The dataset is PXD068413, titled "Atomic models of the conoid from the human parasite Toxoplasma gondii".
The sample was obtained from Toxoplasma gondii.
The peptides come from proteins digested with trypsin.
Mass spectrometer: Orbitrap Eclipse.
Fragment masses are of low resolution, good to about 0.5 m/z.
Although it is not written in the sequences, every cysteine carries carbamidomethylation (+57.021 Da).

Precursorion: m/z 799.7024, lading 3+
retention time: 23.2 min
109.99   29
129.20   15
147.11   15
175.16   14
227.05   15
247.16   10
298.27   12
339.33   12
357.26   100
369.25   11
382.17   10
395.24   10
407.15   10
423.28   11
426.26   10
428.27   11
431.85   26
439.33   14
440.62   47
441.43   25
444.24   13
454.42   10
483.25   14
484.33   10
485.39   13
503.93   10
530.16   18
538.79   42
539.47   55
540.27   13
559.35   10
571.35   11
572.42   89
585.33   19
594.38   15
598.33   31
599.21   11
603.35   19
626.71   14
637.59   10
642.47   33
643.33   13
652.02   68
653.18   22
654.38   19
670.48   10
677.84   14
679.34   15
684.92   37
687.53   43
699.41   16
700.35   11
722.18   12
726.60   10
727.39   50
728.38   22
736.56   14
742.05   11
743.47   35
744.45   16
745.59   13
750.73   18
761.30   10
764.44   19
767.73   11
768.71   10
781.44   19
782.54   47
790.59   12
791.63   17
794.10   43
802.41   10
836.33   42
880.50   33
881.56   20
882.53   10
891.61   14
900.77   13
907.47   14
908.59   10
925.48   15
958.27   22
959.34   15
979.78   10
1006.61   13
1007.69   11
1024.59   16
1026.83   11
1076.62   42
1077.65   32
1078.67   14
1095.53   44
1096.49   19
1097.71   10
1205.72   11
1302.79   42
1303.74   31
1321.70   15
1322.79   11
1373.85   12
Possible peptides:
#1 SEEHDEPTVAPEPVHTAMHQR: confident
Molecular formula: C100H153N31O36S | Theoretical neutral mass: 2396.0815 Da | Error: +1.6 ppm | Backbone bonds with an ion: 14 of 20 | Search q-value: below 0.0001 | From protein: Inner membrane complex protein 20 (TGME49_271930, S8EYN9) | Position in protein: 73-93 | Protein's organism: Toxoplasma gondii | Observed mass: 2396.085 Da | Residues the ladder does not order: S1-E3, P7-T8, P13-V14, M18-Q20
Annotation: 175.16 = y1, 571.35 = y4, 642.47 = y5, 743.47 = y6, 880.50 = y7, 1076.62 = y9, 1205.72 = y10, 603.35 = y10 2+, 1302.79 = y11, 652.02 = y11 2+, 1373.85 = y12, 687.53 = y12 2+, 836.33 = y15 2+, 900.77 = y16 2+, 958.27 = y17 2+, 1026.83 = y18 2+, 684.92 = y18 3+, 483.25 = b4, 598.33 = b5, 727.39 = b6, 925.48 = b8, 1024.59 = b9, 1095.53 = b10, 1321.70 = b12, 423.28 = y3-NH3, 907.47 = b8-H2O, 699.41 = a6 or b19 3+, 794.10 = precursor-H2O 3+, 599.21 = b5 isotope, 643.33 = y5 isotope, 728.38 = b6 isotope, 744.45 = y6 isotope, 881.56 = y7 isotope, 1077.65 = y9 isotope, 1096.49 = b10 isotope, 1303.74 = y11 isotope, 1322.79 = b12 isotope